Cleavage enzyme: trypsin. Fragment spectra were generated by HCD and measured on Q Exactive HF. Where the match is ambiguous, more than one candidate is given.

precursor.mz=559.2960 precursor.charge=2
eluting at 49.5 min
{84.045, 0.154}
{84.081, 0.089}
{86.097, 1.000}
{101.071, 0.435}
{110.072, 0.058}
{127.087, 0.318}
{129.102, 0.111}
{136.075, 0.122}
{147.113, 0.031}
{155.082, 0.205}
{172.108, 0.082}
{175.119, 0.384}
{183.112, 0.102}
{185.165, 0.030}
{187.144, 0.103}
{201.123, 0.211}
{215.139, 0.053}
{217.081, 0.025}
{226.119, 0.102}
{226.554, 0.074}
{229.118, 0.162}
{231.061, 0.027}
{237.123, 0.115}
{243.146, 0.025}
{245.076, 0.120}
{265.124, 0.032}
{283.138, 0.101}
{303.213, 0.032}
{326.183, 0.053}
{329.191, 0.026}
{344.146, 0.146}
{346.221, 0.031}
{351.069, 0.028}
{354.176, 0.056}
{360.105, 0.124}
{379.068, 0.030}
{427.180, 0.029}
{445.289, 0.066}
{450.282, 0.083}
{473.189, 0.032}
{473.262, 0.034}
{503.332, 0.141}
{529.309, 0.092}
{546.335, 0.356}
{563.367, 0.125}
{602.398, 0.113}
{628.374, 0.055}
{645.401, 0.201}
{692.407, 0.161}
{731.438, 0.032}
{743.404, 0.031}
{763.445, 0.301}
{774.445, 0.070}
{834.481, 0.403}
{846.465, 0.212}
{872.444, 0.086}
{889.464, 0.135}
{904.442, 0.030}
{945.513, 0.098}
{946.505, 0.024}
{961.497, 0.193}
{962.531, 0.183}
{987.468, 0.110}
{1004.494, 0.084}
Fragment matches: y(1) (175.119), y(4) (445.289), y(7) (774.445), y(8) (889.464), b(2) (229.118), b(3) (344.146), b(8) (872.444), a(2) (201.123), E-H2O immonium (84.045), K-NH3 immonium (84.081), L/I immonium (86.097)
Likeliest peptide: EVDISEKAAR
Conf.: 0.98
Mods: none | Calculated monoisotopic mass: 1116.5775 Da | Intensity explained: 30% | Backbone bonds with an ion: 5 of 9 | Neutral mass: 1116.577 Da